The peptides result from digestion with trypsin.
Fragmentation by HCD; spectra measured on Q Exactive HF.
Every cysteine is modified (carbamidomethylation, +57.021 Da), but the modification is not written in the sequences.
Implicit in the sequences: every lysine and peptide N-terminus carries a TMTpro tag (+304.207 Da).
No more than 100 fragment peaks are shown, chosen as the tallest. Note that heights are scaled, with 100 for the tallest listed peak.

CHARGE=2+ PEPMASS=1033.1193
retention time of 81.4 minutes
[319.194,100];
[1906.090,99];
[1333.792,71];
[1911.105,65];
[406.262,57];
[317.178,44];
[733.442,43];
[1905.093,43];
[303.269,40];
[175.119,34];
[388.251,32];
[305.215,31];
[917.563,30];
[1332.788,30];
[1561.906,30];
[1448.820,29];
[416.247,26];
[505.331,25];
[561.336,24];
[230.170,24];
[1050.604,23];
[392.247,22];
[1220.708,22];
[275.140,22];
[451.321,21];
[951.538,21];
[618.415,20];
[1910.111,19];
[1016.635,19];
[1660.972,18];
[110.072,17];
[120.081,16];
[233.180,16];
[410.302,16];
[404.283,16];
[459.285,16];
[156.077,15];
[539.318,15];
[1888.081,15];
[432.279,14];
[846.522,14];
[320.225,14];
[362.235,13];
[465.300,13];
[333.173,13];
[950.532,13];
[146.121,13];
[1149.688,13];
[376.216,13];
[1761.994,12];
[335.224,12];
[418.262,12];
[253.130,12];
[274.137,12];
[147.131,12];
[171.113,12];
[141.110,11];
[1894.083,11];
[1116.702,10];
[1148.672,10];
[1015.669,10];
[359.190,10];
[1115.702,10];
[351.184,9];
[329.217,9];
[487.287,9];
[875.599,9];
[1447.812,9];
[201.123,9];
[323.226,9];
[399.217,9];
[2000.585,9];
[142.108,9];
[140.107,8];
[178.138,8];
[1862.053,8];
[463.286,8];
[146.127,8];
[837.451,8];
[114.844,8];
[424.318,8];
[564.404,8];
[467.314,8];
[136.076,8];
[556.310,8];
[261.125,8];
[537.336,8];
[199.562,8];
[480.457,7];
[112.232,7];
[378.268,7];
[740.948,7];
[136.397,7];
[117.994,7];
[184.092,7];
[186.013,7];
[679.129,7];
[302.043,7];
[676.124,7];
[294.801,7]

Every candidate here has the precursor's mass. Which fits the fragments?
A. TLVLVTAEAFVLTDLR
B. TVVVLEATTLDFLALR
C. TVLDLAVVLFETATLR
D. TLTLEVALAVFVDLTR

C
The counts of b and y ions that match are 4 for A, 4 for B, 15 for C and 2 for D.

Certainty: firm
Annotated peaks: immonium F at 120.08, y1 at 175.12, intact tag at 305.22, a1 at 378.27, b1 at 406.26, b2 at 505.33, y5 at 561.34, b3 at 618.42, b4 at 733.44, y7 at 837.45, b5 at 846.52, b6 at 917.56, y8 at 950.53, b7 at 1016.64, b8 at 1115.70, b8 isotope at 1116.70, y10 at 1148.67, y12 at 1332.79, y13 at 1447.81